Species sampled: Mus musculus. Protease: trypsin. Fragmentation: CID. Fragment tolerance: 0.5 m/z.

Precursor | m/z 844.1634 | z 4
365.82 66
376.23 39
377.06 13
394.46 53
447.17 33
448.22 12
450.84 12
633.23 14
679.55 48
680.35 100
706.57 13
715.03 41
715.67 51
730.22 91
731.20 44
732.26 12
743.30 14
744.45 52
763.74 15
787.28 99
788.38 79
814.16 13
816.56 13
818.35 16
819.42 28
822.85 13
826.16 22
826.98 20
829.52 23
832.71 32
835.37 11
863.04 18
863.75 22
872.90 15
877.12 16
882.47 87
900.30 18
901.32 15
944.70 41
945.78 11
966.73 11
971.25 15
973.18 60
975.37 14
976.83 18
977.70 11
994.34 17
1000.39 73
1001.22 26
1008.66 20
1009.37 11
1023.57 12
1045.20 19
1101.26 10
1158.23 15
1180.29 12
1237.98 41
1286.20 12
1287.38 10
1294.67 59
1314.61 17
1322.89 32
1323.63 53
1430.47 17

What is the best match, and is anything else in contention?
[TMT6plex]-AQMGIGLGSENAAGPC[Carbamidomethyl]NWDEADIGPWAK[TMT6plex]
ID confidence: 0.99

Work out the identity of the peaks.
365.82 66 y4^2+ or b5^2+
376.23 39 y1
377.06 13 y1 iso1
394.46 53 none
447.17 33 y2
448.22 12 y2 iso1
450.84 12 y6^2+ or b7^2+
633.23 14 y3
679.55 48 none
680.35 100 none
706.57 13 none
715.03 41 none
715.67 51 none
730.22 91 b5 or y4
731.20 44 none
732.26 12 none
743.30 14 none
744.45 52 none
763.74 15 none
787.28 99 y5 or b6
788.38 79 none
814.16 13 none
816.56 13 none
818.35 16 none
819.42 28 none
822.85 13 none
826.16 22 none
826.98 20 none
829.52 23 none
832.71 32 none
835.37 11 none
863.04 18 none
863.75 22 none
872.90 15 none
877.12 16 none
882.47 87 none
900.30 18 b7 or y6
901.32 15 none
944.70 41 y14^2+
945.78 11 none
966.73 11 none
971.25 15 none
973.18 60 y15^2+
975.37 14 none
976.83 18 none
977.70 11 none
994.34 17 none
1000.39 73 none
1001.22 26 none
1008.66 20 y16^2+
1009.37 11 none
1023.57 12 none
1045.20 19 none
1101.26 10 y18^2+
1158.23 15 none
1180.29 12 none
1237.98 41 y21^2+ or b22^2+
1286.20 12 none
1287.38 10 none
1294.67 59 none
1314.61 17 none
1322.89 32 y23^2+ or b24^2+
1323.63 53 none
1430.47 17 none

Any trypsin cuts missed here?
Count: 0.

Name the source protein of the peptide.
Melanoma-associated antigen D1 (Maged2, Q9ER67), residues 501 to 528.

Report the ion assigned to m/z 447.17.
m/z 447.17 is assigned as y2, that is, the last 2 residues (AK), charge 1+.